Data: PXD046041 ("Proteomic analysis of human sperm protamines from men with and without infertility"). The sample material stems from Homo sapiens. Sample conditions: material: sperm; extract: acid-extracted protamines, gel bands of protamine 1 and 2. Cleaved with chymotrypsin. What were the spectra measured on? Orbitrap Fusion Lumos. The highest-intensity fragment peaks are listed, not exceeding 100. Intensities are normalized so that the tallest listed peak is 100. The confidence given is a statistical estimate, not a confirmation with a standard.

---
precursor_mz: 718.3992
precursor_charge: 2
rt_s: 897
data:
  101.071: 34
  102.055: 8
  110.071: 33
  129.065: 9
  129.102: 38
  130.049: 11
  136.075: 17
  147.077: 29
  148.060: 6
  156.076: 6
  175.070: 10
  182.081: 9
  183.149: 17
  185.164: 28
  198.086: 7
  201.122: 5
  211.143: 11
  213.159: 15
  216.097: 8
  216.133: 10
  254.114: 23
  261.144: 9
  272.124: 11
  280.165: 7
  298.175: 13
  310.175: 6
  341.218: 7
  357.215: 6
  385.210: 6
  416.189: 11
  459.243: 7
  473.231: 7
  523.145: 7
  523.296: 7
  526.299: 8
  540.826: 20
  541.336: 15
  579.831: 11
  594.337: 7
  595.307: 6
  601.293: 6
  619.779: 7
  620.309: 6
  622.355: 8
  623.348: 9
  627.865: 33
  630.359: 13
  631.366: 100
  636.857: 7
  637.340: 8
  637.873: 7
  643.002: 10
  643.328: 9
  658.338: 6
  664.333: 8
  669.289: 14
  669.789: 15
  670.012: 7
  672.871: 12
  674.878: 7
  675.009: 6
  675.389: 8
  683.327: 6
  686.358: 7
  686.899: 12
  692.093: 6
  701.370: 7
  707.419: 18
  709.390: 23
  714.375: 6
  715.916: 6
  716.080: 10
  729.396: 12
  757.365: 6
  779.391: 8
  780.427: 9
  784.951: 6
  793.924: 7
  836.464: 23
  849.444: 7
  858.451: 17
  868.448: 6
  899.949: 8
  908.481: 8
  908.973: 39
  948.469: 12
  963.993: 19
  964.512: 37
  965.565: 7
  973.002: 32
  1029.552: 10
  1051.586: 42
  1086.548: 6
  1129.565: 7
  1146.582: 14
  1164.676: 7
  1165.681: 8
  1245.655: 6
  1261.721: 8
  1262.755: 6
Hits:
1. SSPLSKELRQKY, probability 99%
Modified residues: none
Chemical formula: C63H106N18O20
Monoisotopic mass: 1434.7831 Da
Mass error: +0.5 ppm
Intensity explained: 37%
Bonds covered: 9 of 11
Precursor neutral mass: 1434.784 Da
Specificity: one end was not made by the enzyme
Interpreted peaks: 631.366 (y10++), 1051.586 (y8), 101.071 (imm. Q), 627.865 (b11++), 147.077 (a2), 709.390 (precursor-H2O++), 836.464 (y6), 254.114 (b3-H2O), 707.419 (y5), 136.075 (imm. Y), 298.175 (int(SPL)), 272.124 (b3), 175.070 (b2), 182.081 (y1), 622.355 (y10-H2O++), 1165.681 (y9 13C), 526.299 (y8++), 102.055 (imm. E), 1261.721 (y10), 594.337 (y4), 280.165 (int(SPL-H2O)), 1164.676 (y9), 674.878 (y11++), 385.210 (b4), 357.215 (a4), 310.175 (y2)